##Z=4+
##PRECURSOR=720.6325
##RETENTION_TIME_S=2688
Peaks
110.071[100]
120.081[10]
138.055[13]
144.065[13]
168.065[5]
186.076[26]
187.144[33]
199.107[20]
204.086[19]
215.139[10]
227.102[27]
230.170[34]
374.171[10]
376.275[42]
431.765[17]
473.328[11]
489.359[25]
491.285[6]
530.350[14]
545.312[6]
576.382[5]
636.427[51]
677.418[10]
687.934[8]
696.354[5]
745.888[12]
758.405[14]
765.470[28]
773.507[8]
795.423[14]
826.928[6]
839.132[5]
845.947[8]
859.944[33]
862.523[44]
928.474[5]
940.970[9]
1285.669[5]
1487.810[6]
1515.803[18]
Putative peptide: no peptide assigned

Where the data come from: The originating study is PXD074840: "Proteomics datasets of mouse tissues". The material is from Mus musculus. The enzyme used for digestion was trypsin. The instrument in this experiment was Orbitrap Exploris 240; ions were fragmented by HCD.